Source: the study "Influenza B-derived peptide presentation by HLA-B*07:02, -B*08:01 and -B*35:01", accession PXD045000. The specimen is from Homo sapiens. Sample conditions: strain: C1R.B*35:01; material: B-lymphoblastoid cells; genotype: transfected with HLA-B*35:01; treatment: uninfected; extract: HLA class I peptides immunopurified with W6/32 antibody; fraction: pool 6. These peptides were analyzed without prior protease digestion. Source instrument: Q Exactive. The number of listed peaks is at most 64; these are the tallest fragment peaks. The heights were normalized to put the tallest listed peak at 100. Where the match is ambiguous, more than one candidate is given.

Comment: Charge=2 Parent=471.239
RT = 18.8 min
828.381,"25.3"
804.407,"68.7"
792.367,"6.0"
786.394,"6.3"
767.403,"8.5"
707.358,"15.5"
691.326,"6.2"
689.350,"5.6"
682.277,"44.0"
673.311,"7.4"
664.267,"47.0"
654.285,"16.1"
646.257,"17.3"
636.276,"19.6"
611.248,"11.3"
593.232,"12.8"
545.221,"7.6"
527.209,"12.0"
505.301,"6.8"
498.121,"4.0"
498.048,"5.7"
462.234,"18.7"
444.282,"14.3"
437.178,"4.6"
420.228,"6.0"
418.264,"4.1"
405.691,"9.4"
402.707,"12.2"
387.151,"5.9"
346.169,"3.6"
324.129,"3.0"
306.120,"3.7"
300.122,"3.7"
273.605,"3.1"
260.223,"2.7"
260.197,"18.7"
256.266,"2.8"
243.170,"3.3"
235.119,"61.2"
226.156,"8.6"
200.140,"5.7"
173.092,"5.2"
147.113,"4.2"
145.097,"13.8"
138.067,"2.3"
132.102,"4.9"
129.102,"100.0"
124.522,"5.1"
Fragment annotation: {"132.102": "y1", "200.140": "internal AK", "235.119": "b2", "243.170": "y2-NH3", "260.197": "y2", "300.122": "internal PSD", "306.120": "b6^2+", "387.151": "internal PSDS", "402.707": "y8^2+", "405.691": "b8^2+", "418.264": "y4", "437.178": "b4", "462.234": "precursor-H2O^2+", "505.301": "y5", "545.221": "internal PSDSSA", "593.232": "b6-H2O", "611.248": "b6", "654.285": "a7", "664.267": "b7-H2O", "682.277": "b7", "689.350": "y7-H2O", "707.358": "y7", "786.394": "y8-H2O", "792.367": "b8-H2O", "804.407": "y8"}
Match: HPSDSSAKL - very strong
Molecular formula: C39H64N12O15
Calculated mass: 940.4614 Da
Explained intensity: 59%
Source protein: Tuftelin-interacting protein 11 (TFIP11, Q9UBB9)
Protein positions: 582-590
Species: Homo sapiens
Neutral mass: 940.463 Da
Residues the ladder does not order: S3-D4